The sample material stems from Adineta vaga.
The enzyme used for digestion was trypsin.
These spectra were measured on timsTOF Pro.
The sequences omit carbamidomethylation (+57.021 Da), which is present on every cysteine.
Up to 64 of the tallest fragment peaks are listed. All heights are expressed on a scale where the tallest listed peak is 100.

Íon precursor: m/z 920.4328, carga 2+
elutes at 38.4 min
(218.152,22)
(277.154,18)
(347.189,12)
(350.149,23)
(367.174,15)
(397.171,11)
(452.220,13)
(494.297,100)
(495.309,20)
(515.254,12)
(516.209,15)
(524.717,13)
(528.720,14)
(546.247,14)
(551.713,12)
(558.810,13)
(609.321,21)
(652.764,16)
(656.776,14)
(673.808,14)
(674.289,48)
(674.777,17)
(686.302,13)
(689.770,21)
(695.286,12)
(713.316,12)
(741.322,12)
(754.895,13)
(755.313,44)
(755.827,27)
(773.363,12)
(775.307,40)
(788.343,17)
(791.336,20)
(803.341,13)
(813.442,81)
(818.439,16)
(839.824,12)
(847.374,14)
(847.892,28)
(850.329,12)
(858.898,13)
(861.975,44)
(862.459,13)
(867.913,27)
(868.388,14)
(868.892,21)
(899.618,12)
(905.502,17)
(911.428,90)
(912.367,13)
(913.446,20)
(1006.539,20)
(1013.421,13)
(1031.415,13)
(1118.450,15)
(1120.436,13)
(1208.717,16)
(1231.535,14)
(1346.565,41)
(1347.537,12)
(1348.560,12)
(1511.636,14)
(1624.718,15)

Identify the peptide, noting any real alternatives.
EMNREDANASLDYIAK
ID confidence: very strong, 99%

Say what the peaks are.
218.152 (y2 +AK), 494.297 (y4 +YI), 609.321 (y5 +D), 775.307 (b6), 1031.415 (b9 +ANA), 516.209 (b9++), 1118.450 (b10 +S), 1231.535 (b11 +L), 1346.565 (b12 +D), 755.313 (b13++ +Y), 847.374 (b15++ +IA), 862.459 (y8-H2O), 1013.421 (b9-H2O), 803.341 (b14-NH3++), 911.428 (parent-H2O++)

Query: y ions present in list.
y2, y4 and y5.